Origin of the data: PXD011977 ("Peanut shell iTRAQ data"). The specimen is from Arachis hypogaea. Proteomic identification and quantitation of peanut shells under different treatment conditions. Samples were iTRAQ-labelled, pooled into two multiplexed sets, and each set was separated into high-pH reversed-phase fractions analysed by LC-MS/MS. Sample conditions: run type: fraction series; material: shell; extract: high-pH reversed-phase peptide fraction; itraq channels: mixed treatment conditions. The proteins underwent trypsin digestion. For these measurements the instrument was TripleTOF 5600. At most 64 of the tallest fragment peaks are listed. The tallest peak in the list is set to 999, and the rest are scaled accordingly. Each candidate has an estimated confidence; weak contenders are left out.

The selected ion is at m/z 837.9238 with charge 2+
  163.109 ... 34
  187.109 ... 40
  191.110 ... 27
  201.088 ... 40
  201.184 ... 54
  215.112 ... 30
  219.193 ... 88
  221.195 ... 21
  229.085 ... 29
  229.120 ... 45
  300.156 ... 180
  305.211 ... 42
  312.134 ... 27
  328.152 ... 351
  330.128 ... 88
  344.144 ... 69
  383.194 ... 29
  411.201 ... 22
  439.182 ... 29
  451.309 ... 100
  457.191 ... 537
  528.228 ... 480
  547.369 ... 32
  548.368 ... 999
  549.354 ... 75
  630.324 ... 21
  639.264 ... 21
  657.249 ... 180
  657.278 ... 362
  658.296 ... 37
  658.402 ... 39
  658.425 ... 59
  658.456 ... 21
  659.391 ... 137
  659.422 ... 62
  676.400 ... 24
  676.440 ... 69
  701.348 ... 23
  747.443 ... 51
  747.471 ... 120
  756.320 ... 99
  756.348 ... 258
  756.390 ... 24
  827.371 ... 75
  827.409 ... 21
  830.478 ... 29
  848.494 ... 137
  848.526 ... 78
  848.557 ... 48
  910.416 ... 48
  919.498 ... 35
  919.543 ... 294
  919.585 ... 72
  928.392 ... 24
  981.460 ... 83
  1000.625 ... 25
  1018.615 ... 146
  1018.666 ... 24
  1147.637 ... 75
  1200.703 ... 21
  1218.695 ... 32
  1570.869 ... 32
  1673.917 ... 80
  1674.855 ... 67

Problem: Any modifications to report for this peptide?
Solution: Yes, report acetylation on the N-terminus and an iTRAQ 8-plex tag on K13.

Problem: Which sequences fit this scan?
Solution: (+42.01)-ADVEAEVATAQPK(+304.21)
Estimated confidence: 99%

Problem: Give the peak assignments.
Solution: a2 at 201.088, b2 at 229.085, int. VE at 229.120, a3 at 300.156, tag ion at 305.211, b3 at 328.152, int. EAE at 330.128, int. DVE at 344.144, b4-H2O at 439.182, b4 at 457.191, b5 at 528.228, y2 at 548.368, b6-H2O at 639.264, b6 at 657.278, y3-NH3 at 659.391, y3 at 676.440, y4 at 747.471, b7 at 756.348, b8 at 827.371, y5 at 848.526, b9-H2O at 910.416, y6 at 919.543, b10-H2O at 981.460, y7-H2O at 1000.625, y7 at 1018.615, y9-H2O at 1200.703, y9 at 1218.695

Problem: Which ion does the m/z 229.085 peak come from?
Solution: The peak at m/z 229.085 comes from b2, that is, the first 2 residues (AD), charge 1+.

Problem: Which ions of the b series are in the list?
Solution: b2, b3, b4, b5, b6, b7 and b8.

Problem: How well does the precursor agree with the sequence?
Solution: The deviation from the calculated m/z of 837.9462 is -26.8 ppm.